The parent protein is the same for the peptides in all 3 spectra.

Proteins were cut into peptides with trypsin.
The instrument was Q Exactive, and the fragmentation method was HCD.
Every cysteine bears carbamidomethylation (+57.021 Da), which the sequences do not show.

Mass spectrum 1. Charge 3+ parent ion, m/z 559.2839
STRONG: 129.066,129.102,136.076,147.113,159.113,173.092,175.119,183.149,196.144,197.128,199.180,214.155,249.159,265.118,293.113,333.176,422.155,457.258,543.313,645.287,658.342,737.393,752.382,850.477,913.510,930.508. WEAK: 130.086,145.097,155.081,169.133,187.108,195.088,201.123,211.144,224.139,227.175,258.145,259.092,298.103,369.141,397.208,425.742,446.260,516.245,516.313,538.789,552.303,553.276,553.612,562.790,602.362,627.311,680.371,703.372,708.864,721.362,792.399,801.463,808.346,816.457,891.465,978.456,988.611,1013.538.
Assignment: QIYEEYLGHPLGEK (near certain, 99%)
Assigned peaks:
- y1-H2O, 129.102
- y1-NH3, 130.086
- immonium Y, 136.076
- y1, 147.113
- internal-PL-CO, 183.149
- internal-GH, 195.088
- internal-PL, 211.144
- a2, 214.155
- b2-H2O, 224.139
- y2-H2O, 258.145
- internal-EE, 259.092
- internal-YE-CO, 265.118
- internal-YE, 293.113
- y3, 333.176
- internal-PLGE, 397.208
- internal-YEE, 422.155
- y8^2, 425.742
- y4, 446.260
- b4-H2O, 516.245
- y5, 543.313
- p-H2O^3, 553.276
- p-H2O^3 isotope, 553.612
- y10-H2O^2, 562.790
- y11-H2O^2, 627.311
- b5-H2O, 645.287
- y6, 680.371
- y7, 737.393
- b6-H2O, 808.346
- y8, 850.477
- b8-H2O, 978.456
- y9, 1013.538

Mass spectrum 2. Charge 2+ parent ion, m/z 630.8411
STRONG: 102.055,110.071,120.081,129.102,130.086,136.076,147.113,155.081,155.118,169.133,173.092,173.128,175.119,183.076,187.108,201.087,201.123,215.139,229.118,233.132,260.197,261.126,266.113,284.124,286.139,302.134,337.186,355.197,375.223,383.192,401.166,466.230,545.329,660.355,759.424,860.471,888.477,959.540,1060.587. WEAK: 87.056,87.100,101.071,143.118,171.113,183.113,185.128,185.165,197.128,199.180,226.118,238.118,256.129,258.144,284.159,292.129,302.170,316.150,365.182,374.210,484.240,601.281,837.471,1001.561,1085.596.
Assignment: EATVTVDGLDLK (near certain, 99%)
Assigned peaks:
- a1, 102.055
- y1-H2O, 129.102
- y1-NH3, 130.086
- internal-GL-CO, 143.118
- y1, 147.113
- internal-GL, 171.113
- a2, 173.092
- internal-TV-CO, 173.128
- b2-H2O, 183.076
- internal-TV-H2O, 183.113
- b2, 201.087
- internal-TV, 201.123
- internal-LD, 229.118
- y2, 260.197
- b3-H2O, 284.124
- internal-TVT-H2O, 284.159
- internal-DGL, 286.139
- b3, 302.134
- internal-TVT, 302.170
- internal-TVD, 316.150
- y3, 375.223
- b4-H2O, 383.192
- internal-DGLD, 401.166
- b5-H2O, 484.240
- y5, 545.329
- y6, 660.355
- y7, 759.424
- y8, 860.471
- y9, 959.540
- y10, 1060.587

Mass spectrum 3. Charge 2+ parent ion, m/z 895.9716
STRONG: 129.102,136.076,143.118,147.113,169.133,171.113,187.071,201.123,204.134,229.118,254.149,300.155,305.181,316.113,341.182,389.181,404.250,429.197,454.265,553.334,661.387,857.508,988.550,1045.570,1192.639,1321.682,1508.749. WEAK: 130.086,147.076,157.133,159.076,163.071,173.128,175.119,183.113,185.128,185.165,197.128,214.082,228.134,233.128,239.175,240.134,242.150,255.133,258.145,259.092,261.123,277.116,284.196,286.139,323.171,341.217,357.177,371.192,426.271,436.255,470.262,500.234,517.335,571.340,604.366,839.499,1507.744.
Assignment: VALGEEFGMPVGSIVTGK (near certain, 99%)
Assigned peaks:
- y1-H2O, 129.102
- y1-NH3, 130.086
- a2, 143.118
- y1, 147.113
- internal-AL-CO, 157.133
- internal-TG, 159.076
- internal-PV-CO, 169.133
- b2, 171.113
- internal-SI-CO, 173.128
- internal-SI-H2O, 183.113
- internal-AL, 185.128
- internal-GE, 187.071
- internal-PV, 197.128
- internal-SI, 201.123
- y2, 204.134
- internal-GSI-H2O, 240.134
- internal-ALG, 242.150
- internal-PVG, 254.149
- internal-GSI, 258.145
- internal-EE, 259.092
- internal-EF, 277.116
- b3, 284.196
- internal-LGE, 300.155
- y3, 305.181
- internal-GEE, 316.113
- internal-PVGS, 341.182
- b4, 341.217
- internal-ALGE, 371.192
- y4, 404.250
- internal-LGEE, 429.197
- internal-PVGSI, 454.265
- b5, 470.262
- y5, 517.335
- internal-PVGSIV, 553.334
- y6, 604.366
- y7, 661.387
- y9-H2O, 839.499
- y9, 857.508
- y10, 988.550
- y11, 1045.570
- y12, 1192.639
- y13, 1321.682
- y15, 1507.744
- y15 isotope, 1508.749

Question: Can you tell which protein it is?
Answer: Hydrogenase (COPRO5265_0181, B5Y704, Coprothermobacter proteolyticus).

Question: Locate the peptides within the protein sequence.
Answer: VALGEEFGMPVGSIVTGK (236-253), EATVTVDGLDLK (457-468), QIYEEYLGHPLGEK (549-562).

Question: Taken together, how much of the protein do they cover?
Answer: 8% (44 of 581 residues).